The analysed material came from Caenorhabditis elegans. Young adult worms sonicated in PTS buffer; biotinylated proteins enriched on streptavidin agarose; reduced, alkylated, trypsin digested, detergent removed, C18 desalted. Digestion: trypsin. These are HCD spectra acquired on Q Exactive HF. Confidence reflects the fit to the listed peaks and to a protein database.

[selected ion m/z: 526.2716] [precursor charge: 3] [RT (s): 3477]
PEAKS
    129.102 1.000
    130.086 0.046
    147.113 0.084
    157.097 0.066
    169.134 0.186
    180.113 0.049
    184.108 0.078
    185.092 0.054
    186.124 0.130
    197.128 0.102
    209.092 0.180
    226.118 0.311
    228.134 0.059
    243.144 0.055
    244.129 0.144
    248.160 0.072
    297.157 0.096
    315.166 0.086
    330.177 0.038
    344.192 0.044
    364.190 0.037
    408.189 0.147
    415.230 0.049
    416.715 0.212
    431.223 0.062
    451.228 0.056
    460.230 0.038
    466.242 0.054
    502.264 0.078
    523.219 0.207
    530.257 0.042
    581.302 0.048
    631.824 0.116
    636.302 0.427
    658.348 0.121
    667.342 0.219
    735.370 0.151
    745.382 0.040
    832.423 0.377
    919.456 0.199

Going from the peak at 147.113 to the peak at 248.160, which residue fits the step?
The two peaks differ by 101.047; this matches threonine (T), residue mass 101.048.

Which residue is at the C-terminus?
Lysine, symbol K.

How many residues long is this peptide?
15 amino acid residues.

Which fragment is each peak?
y1-H2O = 129.102, y1-NH3 = 130.086, y1 = 147.113, internal SP-CO = 157.097, internal PV-CO = 169.134, internal SP = 185.092, internal GK = 186.124, internal PV = 197.128, b2-H2O = 226.118, internal GGK = 243.144, b2 = 244.129, y2 = 248.160, b3-H2O = 297.157, b3 = 315.166, internal GGKS = 330.177, internal TGGK = 344.192, b8-H2O^2+ = 364.190, y3 = 408.189, y7^2+ = 416.715, y8-H2O^2+ = 451.228, y8^2+ = 460.230, a6 = 502.264, y4 = 523.219, b6 = 530.257, y11^2+ = 581.302, y12^2+ = 631.824, y5 = 636.302, b7 = 658.348, y13^2+ = 667.342, y6 = 735.370, b8 = 745.382, y7 = 832.423, y8 = 919.456

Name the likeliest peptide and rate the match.
* DKATGGKSPVIDC(cam)TK, 99%

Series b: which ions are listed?
b2, b3, b6, b7 and b8.

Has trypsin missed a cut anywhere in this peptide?
2 left uncut: after K2 and K7.

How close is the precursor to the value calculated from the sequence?
Against the calculated m/z of 526.2715, the error is +0.2 ppm.